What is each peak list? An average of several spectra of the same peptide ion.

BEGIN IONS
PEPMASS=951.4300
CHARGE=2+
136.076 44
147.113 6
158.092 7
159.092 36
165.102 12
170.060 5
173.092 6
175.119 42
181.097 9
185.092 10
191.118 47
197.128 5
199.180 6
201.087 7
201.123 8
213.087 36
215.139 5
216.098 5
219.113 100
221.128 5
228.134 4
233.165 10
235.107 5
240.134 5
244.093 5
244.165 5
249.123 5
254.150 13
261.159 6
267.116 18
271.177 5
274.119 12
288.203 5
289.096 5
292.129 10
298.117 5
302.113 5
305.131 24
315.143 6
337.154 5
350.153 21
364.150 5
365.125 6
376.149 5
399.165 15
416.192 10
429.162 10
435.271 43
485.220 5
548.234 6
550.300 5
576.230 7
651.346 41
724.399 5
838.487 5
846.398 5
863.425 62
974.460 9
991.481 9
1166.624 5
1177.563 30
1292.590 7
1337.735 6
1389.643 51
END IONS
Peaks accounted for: 136.076 -> imm. Y, 158.092 -> y1-NH3+, 159.092 -> imm. W, 175.119 -> y1+, 185.092 -> internal-PD-CO, 191.118 -> a2+, 213.087 -> internal-PD, 219.113 -> b2+, 233.165 -> internal-FI-CO, 261.159 -> internal-FI, 271.177 -> y2-NH3+, 274.119 -> internal-DW-CO, 288.203 -> y2+, 302.113 -> internal-DW, 315.143 -> internal-WQ, 350.153 -> b3+, 364.150 -> internal-TDF, 376.149 -> internal-YPD, 399.165 -> internal-PDW, 429.162 -> internal-PDTD, 435.271 -> y3+, 550.300 -> y4+, 576.230 -> internal-PDTDF, 651.346 -> y5+, 846.398 -> y7-NH3+, 863.425 -> y7+, 974.460 -> y8-NH3+, 991.481 -> y8+, 1177.563 -> y9+, 1292.590 -> y10+, 1389.643 -> y11+
Match: FAMYPDWQPDTDFIR (0.99)
Elemental formula: C89H120N20O25S; Theoretical neutral mass: 1900.8454 Da; Share of listed intensity explained: 75%; Bond coverage: 12 of 14

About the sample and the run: Species: Escherichia coli. Fragmented by HCD.